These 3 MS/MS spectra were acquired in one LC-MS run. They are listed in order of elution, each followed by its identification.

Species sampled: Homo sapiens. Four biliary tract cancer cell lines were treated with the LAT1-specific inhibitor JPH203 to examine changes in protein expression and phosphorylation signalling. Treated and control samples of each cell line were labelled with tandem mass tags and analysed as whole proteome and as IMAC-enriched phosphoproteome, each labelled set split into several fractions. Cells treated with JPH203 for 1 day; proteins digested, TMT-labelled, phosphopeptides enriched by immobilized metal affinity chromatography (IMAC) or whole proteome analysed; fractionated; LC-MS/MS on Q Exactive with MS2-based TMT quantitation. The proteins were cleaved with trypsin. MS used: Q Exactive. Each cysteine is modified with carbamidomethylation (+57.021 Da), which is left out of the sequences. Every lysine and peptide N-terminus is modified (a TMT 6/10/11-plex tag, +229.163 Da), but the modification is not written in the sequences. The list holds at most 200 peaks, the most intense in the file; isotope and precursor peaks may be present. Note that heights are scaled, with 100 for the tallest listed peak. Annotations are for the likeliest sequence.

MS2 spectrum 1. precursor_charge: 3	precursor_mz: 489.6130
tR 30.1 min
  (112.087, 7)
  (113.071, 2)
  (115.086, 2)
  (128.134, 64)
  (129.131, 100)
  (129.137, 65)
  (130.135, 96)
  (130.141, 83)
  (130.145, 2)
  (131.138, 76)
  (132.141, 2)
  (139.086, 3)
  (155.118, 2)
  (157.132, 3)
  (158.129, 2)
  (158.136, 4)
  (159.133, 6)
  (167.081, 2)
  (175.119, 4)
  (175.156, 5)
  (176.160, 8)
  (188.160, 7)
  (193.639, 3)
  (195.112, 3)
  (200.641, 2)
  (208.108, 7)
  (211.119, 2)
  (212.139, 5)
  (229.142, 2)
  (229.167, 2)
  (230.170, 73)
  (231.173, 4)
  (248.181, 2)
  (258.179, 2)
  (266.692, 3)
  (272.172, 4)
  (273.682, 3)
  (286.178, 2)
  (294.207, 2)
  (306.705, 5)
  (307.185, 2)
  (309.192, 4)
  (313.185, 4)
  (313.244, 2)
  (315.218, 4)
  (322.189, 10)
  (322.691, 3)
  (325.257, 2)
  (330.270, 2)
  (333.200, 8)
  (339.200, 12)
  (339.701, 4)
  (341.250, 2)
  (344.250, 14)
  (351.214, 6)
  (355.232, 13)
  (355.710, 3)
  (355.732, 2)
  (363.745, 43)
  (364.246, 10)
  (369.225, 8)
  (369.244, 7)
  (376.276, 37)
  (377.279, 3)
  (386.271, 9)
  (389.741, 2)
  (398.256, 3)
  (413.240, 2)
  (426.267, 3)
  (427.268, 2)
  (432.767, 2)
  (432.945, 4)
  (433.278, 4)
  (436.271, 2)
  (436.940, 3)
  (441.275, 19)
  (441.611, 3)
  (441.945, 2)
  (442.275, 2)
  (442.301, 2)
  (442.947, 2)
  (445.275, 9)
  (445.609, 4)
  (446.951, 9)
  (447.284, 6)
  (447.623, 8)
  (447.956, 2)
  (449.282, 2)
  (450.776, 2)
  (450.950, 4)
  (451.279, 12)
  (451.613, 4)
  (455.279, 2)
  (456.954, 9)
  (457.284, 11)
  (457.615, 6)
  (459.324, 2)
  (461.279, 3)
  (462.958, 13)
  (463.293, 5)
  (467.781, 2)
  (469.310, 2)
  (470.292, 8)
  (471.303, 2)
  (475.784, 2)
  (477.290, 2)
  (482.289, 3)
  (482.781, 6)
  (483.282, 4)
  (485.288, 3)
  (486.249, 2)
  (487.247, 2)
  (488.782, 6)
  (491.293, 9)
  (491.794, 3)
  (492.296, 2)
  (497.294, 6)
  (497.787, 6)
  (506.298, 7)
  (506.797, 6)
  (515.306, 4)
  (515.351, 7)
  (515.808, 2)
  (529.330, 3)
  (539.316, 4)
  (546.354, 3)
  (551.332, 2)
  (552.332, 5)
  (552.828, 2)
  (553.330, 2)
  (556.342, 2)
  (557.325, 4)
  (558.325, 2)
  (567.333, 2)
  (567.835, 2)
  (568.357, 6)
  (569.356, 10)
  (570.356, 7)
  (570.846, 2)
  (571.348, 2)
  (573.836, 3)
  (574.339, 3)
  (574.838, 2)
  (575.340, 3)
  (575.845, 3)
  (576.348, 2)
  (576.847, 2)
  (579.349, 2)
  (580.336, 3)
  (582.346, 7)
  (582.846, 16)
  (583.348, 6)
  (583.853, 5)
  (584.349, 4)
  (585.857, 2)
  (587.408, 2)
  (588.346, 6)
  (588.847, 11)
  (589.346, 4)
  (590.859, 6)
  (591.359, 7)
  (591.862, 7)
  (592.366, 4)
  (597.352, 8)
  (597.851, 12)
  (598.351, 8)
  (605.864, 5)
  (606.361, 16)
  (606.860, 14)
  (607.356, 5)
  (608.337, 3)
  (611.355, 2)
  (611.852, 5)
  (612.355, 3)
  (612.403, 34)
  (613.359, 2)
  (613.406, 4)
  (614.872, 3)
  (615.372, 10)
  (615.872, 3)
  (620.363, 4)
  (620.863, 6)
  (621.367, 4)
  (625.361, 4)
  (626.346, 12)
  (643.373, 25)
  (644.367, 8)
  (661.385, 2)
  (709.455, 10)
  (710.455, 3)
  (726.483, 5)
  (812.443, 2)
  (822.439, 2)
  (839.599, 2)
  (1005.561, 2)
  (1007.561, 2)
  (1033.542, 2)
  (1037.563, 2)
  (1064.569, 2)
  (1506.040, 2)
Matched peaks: y1 = 376.28 | y2++ = 266.69 | y3++ = 315.22 | y4 = 726.48 | y4++ = 363.75 | b1 = 386.27 | b1++ = 193.64 | y2-NH3 = 515.35 | y2-NH3++ = 258.18 | y3-NH3 = 612.40 | y3-NH3++ = 306.71 | y4-NH3 = 709.46 | y4-NH3++ = 355.23 | y5-H3PO4++ = 398.26 | b2-H2O = 469.31 | b2-NH3 = 470.29 | b3-H2O = 556.34 | b3-NH3 = 557.33 | b4-H3PO4 = 643.37 | b4-H3PO4++ = 322.19 | b7-H3PO4++ = 497.29 | a2 = 459.32 | a3 = 546.35 | prec-H3PO4+++ = 456.95 | internal PPR = 351.21 | Imm-R-NH3 = 112.09 | cleaved tag = 230.17 | tag reporter = 128.13 | tag reporter = 129.13 | tag reporter = 129.14 | tag reporter = 130.14 | tag reporter = 130.14 | tag reporter = 130.15 | tag reporter = 131.14 | tag reporter isotope = 132.14 | cleaved tag isotope = 231.17 | b4-H3PO4++ isotope = 322.69 | y4-NH3++ isotope = 355.73 | y4++ isotope = 364.25 | y1 isotope = 377.28 | b3-NH3 isotope = 558.33 | y3-NH3 isotope = 613.41 | y4-NH3 isotope = 710.46
Rank 1: RTSS(ph)PPRK [high, 98%]
Cleavages seen: 5 of 7
Taxon: Homo sapiens
Residues whose order the peaks leave open: T2-S4

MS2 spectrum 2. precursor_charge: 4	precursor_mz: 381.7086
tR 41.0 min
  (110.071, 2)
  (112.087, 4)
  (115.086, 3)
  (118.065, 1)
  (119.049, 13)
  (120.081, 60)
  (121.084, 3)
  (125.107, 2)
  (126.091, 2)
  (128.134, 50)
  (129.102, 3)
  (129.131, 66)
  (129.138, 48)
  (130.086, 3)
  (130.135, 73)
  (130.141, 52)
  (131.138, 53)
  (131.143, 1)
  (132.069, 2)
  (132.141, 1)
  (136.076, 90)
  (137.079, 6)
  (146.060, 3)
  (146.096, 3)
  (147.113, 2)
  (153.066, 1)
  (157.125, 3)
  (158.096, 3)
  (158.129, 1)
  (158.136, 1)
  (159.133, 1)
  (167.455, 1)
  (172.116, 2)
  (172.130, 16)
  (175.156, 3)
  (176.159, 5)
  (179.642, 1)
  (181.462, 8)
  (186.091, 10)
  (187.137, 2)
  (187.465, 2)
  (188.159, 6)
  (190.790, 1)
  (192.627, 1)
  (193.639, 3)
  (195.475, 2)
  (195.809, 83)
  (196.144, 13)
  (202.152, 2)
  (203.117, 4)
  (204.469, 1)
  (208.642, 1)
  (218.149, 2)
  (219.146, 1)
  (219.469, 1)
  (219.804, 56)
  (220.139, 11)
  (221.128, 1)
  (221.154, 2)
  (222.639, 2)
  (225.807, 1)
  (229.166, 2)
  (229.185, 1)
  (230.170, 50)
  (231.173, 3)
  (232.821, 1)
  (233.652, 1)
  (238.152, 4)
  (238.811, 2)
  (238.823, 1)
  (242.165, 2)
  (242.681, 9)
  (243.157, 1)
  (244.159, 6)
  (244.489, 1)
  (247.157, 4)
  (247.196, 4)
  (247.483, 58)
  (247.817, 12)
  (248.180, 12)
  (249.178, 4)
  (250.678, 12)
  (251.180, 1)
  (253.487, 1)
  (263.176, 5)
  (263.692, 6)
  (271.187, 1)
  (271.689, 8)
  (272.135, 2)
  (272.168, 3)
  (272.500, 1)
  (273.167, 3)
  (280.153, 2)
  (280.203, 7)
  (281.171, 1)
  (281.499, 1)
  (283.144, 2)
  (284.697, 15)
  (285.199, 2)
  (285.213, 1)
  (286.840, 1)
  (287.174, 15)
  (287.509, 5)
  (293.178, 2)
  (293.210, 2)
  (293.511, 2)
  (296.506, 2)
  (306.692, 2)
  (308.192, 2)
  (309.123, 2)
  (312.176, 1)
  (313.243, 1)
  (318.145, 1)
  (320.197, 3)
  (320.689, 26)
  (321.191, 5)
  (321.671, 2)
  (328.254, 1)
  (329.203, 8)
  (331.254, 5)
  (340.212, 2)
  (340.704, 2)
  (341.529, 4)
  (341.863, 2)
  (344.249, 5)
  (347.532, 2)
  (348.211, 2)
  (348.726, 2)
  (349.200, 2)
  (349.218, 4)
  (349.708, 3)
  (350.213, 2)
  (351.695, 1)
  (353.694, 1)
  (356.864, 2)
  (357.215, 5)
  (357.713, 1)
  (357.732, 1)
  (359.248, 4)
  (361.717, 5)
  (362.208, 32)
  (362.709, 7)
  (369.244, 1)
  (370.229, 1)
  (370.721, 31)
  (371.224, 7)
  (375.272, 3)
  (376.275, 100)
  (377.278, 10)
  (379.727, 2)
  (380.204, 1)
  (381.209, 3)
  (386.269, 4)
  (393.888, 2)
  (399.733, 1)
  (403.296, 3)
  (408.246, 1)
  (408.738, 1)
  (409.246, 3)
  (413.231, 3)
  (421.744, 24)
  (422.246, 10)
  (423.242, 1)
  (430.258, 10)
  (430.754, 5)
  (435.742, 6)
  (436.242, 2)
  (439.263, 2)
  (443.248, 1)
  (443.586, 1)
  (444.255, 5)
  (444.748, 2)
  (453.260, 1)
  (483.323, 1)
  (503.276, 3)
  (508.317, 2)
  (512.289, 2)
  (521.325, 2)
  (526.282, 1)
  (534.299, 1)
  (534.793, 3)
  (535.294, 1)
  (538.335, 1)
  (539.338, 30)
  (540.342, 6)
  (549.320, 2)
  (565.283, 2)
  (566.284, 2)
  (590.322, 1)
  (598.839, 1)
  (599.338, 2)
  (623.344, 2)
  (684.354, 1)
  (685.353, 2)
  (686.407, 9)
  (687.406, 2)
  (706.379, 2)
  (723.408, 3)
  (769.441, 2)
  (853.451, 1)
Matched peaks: y1 = 376.28 | y2 = 539.34 | y3 = 686.41 | b1 = 386.27 | b1++ = 193.64 | b2++ = 271.69 | b2+++ = 181.46 | b3++ = 329.20 | b3+++ = 219.80 | y1-NH3 = 359.25 | y2-H2O = 521.33 | y4-H3PO4 = 769.44 | b2-NH3++ = 263.18 | b3-H2O++ = 320.20 | b3-NH3++ = 320.69 | b4-H3PO4++ = 370.72 | b5-H3PO4++ = 444.26 | prec-H3PO4++++ = 357.22 | internal RD = 272.14 | Imm-R-NH3 = 112.09 | Imm-F = 120.08 | Imm-Y = 136.08 | cleaved tag = 230.17 | tag reporter = 128.13 | tag reporter = 129.13 | tag reporter = 129.14 | tag reporter = 130.14 | tag reporter = 130.14 | tag reporter = 131.14 | tag reporter = 131.14 | Imm-F isotope = 121.08 | tag reporter isotope = 132.14 | Imm-Y isotope = 137.08 | b3+++ isotope = 220.14 | cleaved tag isotope = 231.17 | b3-NH3++ isotope = 321.19 | b4-H3PO4++ isotope = 371.22 | y1 isotope = 377.28 | y2 isotope = 540.34 | y3 isotope = 687.41
Rank 1: RRDT(ph)FYK [high, 99%]
Cleavages seen: 6 of 6
Taxon: Homo sapiens
Residues whose order the peaks leave open: none

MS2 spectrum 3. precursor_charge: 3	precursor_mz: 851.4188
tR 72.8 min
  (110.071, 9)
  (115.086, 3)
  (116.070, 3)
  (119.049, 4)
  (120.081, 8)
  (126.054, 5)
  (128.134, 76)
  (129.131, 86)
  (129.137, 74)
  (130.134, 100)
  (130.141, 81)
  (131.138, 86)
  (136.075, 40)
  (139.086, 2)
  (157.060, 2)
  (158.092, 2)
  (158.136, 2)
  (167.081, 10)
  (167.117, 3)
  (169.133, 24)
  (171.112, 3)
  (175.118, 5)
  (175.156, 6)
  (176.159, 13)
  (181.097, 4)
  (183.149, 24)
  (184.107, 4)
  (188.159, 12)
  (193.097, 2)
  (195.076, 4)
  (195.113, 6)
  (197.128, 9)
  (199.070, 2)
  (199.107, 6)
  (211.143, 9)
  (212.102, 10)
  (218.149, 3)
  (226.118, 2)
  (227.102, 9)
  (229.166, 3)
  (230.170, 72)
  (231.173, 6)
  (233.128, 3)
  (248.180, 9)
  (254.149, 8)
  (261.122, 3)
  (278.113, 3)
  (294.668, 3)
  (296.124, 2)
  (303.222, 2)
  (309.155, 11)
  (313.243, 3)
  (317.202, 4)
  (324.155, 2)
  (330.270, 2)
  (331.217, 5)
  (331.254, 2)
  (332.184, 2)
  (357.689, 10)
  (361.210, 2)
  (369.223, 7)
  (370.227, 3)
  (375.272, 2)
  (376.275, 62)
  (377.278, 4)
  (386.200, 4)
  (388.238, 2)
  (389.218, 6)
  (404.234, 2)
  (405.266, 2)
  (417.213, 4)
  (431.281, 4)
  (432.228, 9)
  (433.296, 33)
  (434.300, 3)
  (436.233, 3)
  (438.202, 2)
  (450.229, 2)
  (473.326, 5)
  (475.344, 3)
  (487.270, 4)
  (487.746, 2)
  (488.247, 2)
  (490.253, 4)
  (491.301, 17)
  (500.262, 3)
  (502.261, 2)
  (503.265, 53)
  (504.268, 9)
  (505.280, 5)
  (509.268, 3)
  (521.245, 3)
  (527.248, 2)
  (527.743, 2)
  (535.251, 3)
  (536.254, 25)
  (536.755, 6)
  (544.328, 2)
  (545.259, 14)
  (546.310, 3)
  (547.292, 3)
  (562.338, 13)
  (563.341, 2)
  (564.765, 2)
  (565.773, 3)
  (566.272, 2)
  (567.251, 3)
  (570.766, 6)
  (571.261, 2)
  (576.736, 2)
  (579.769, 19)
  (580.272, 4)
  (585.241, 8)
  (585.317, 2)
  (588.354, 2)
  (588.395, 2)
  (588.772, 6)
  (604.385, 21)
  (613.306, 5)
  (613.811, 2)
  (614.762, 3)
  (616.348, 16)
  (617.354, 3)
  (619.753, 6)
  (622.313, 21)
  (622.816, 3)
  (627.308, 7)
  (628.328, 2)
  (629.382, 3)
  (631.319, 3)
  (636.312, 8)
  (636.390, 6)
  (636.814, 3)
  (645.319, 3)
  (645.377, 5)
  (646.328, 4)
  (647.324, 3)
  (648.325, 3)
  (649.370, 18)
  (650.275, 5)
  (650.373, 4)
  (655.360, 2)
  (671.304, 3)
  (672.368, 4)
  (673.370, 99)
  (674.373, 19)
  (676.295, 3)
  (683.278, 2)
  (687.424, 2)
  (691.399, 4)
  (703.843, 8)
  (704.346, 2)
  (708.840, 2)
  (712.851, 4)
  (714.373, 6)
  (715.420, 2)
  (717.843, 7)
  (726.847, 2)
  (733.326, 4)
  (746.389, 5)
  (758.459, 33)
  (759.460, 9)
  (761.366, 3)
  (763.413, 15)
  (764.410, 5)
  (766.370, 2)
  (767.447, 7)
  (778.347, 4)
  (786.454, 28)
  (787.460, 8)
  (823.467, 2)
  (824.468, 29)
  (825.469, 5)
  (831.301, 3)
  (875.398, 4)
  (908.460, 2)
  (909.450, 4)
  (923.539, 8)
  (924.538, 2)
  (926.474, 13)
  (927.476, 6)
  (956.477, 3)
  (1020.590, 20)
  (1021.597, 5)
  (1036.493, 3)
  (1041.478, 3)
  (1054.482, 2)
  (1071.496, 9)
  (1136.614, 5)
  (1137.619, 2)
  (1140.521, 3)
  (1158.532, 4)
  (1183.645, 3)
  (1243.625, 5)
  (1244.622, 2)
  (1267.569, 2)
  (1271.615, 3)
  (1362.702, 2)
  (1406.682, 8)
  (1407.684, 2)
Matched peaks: y1 = 376.28 | y2 = 491.30 | y3 = 604.39 | y4 = 767.45 | y5 = 824.47 | y6 = 923.54 | y7 = 1020.59 | y8 = 1183.65 | b1 = 317.20 | b2 = 432.23 | b3++ = 294.67 | b9++ = 585.24 | b4-NH3 = 628.33 | b5-H3PO4 = 714.37 | b5-H3PO4++ = 357.69 | b6-H3PO4++ = 386.20 | b7-H3PO4++ = 450.23 | b8-H3PO4 = 956.48 | b9-H3PO4 = 1071.50 | b9-H3PO4++ = 536.25 | b10-H3PO4 = 1158.53 | b10-H3PO4++ = 579.77 | b10-H2O++ = 619.75 | b11-H3PO4 = 1271.62 | b11-H3PO4++ = 636.31 | b11-H2O++ = 676.30 | b12-H3PO4++ = 717.84 | b13-H3PO4++ = 766.37 | a2 = 404.23 | internal PVG = 254.15 | internal YPVG = 417.21 | internal PVGYLD = 645.32 | Imm-Y = 136.08 | cleaved tag = 230.17 | tag reporter = 128.13 | tag reporter = 129.13 | tag reporter = 129.14 | tag reporter = 130.13 | tag reporter = 130.14 | tag reporter = 131.14 | cleaved tag isotope = 231.17 | y1 isotope = 377.28 | b9-H3PO4++ isotope = 536.76 | b10-H3PO4++ isotope = 580.27 | b11-H3PO4++ isotope = 636.81 | y5 isotope = 825.47 | y6 isotope = 924.54 | y7 isotope = 1021.60
Rank 1: SDRGS(ph)GQGDSLYPVGYLDK [high, 99%]
Cleavages seen: 12 of 18
Taxon: Homo sapiens
Residues whose order the peaks leave open: G4-D9, S10-L11